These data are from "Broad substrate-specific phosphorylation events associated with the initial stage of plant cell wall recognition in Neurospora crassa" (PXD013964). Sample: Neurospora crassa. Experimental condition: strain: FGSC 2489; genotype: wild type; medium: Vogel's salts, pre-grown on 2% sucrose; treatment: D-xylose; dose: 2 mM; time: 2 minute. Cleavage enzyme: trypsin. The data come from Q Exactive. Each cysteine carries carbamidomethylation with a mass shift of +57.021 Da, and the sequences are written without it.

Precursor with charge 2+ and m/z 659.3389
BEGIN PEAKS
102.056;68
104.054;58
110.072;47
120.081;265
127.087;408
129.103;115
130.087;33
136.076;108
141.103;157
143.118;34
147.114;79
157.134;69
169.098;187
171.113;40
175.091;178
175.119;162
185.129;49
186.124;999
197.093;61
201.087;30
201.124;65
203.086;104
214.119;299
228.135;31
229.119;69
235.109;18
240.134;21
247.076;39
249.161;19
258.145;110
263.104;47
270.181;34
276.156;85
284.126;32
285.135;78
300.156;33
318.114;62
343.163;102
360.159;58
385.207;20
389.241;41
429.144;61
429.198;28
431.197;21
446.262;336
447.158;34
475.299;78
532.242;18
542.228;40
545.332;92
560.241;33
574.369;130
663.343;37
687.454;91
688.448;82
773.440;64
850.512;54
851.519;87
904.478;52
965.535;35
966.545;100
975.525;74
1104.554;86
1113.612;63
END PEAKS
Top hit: NVEAMDLVGIEK
Confidence in the match: 0.99
Modified residues: none
Theoretical neutral mass: 1316.6646 Da
Bonds covered: 9 of 11
Species: Neurospora crassa
Ion assignments:
  186.124 a2
  446.262 y4
  214.119 b2
  175.091 internal AM-28
  129.103 y1-18
  258.145 y2-18
  203.086 internal AM
  343.163 b3
  545.332 y5
  1104.554 y10
  276.156 y2
  147.114 y1
  975.525 y9
  229.119 internal VE
  102.056 imm. E
  201.124 internal VE-28
  773.440 y7
  318.114 internal AMD
  197.093 b2-17
  104.054 imm. M
  360.159 internal MDL
  904.478 y8
  389.241 y3
  171.113 internal GI
  247.076 internal MD
  143.118 internal GI-28
  270.181 internal LVG
  447.158 internal EAMD
  130.087 y1-17
  300.156 internal VEA
  201.087 internal EA
  431.197 internal VEAM
  385.207 internal DLVG